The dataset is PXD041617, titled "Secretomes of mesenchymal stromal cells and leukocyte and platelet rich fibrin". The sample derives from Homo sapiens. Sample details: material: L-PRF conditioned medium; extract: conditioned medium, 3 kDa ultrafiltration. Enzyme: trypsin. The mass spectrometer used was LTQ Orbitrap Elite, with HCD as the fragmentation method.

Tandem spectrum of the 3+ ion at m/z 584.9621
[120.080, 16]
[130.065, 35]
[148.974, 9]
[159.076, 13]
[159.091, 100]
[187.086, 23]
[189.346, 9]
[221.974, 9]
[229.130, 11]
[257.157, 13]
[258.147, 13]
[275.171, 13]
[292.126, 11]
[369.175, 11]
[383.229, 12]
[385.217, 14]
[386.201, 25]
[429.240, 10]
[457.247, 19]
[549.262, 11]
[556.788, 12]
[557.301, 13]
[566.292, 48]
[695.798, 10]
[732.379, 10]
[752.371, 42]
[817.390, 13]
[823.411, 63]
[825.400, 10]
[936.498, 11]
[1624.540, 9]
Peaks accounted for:
y2 275.171
y4 566.292
y5 752.371
y6 823.411
y7 936.498
b2 159.076
b5 457.247
b8 817.390
y2-NH3 258.147
y3-H2O 385.217
y3-NH3 386.201
y4-NH3 549.262
immonium W 159.091
ID: ASQGISSWLAWYQQK
Reliability: 99%
Alternative assignments: none
Mods: none
Intensity explained: 62%
Cleavages seen: 7 of 14
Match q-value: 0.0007